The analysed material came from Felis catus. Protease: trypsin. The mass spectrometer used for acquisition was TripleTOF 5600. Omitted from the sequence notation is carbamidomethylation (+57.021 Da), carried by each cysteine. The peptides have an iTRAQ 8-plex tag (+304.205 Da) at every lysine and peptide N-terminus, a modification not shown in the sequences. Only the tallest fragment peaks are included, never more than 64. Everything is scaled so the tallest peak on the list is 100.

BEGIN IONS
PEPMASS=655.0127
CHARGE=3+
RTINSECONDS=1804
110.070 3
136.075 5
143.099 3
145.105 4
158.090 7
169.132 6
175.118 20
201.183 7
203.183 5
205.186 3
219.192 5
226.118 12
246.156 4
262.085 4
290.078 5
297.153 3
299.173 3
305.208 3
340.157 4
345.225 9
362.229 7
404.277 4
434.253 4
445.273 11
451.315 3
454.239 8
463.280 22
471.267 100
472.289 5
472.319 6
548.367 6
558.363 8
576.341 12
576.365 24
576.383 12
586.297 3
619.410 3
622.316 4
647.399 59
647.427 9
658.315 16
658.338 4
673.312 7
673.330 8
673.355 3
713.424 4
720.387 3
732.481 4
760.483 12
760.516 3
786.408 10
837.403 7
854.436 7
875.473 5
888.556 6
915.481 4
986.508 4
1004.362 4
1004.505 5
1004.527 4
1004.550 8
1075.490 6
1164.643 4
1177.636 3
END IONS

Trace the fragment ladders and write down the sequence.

The precursor is at m/z 655.0127, its charge is 3+, and its neutral mass is 1962.016 Da.

y ladder, read from the C-terminal end, beginning with water plus a proton (19.018):
y1 175.118: +156.100 = R
y2 246.156: +71.038 = A
y4 471.267: +225.111 = a gap, perhaps P + Q
y5 586.297: +115.030 = D
y6 673.330: +87.033 = S
y7 786.408: +113.078 = L/I
y9 1075.490: +289.082 = a gap, perhaps C(+57.02) + E
End of the y ladder to MH+: 887.53 = unidentified residues

b ladder from the N-terminus, baseline proton = 1.007:
b1 362.229: +361.222 = G with the terminal +304.21
b2 463.280: +101.051 = T
b3 576.365: +113.085 = L/I
b4 647.399: +71.034 = A
b5 760.483: +113.084 = L/I
b6 888.556: +128.073 = Q
b8 1177.636: +289.080 = a gap, perhaps C(+57.02) + E

The steps fix GTLALQ(289.080 Da)LSD(225.111 Da)AR, where a mass stands for residues that they leave open. L = Leu or Ile.

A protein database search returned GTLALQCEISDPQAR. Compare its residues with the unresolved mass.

289.080: C[+57.0215]E, 289.073 by calculation
225.111: PQ, 225.111 by calculation
Calculated mass 1962.015 Da; observed 1962.016 Da.

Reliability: high, 99%
Assignments:
- y4, 471.267
- b4, 647.399
- b3, 576.365
- b2, 463.280
- y1, 175.118
- int(PQ), 226.118
- b5, 760.483
- b2-H2O, 445.273
- y7, 786.408
- y4-NH3, 454.239
- b3-H2O, 558.363
- y6, 673.330
- b1, 362.229
- y1-NH3, 158.090
- a3, 548.367
- y9, 1075.490
- b6, 888.556
- int(CE), 290.078
- y2, 246.156
- int(CE-CO), 262.085
- int(PQA), 297.153
- a4, 619.410
- y5, 586.297
- b8, 1177.636